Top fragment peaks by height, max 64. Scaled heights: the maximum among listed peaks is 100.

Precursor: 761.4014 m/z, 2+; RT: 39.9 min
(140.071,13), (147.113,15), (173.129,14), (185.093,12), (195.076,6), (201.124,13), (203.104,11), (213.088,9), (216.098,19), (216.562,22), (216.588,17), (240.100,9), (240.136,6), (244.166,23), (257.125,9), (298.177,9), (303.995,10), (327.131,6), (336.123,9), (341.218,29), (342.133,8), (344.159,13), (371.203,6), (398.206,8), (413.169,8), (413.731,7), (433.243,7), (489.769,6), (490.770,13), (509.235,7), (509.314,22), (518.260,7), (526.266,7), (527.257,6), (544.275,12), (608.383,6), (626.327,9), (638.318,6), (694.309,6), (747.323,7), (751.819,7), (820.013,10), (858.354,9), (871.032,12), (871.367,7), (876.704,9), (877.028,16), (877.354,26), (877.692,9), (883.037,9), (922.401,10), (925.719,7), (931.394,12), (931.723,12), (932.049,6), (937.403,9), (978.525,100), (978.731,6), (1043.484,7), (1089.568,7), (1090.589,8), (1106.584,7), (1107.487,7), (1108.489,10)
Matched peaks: 147.113 [y1 +K]; 244.166 [y2 +P]; 341.218 [y3 +P]; 509.314 [y5 +PA]; 608.383 [y6 +V]; 978.525 [y10]; 489.769 [y10^2]; 1106.584 [y11 +Q]; 201.124 [b2 +SL]; 544.275 [b5 +SQQ]; 1089.568 [y11-17]; 398.206 [b4-18]; 526.266 [b5-18]; 173.129 [a2]; 344.159 [internal SQQ]
Assignment: SLSQQPGSEVPAPPK
Probability: 0.99
Modifications: none
Calculated mass: 1520.7835 Da
Error: +3.1 ppm
Share of listed intensity explained: 37%
Cleavages seen: 8 of 14
Source protein: Valine--tRNA ligase (VARS1, E1BLV6)
Location: 215-229
Protein's organism: Bos taurus
Observed mass: 1520.788 Da
Order not fixed by the main ion series: S1-L2, S3-Q4, P6-E9, P11-A12

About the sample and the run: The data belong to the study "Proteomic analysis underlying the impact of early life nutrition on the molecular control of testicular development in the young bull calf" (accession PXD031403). Material from Bos taurus was analysed. The sample was digested using trypsin. Spectra from Q Exactive, fragmentation method HCD.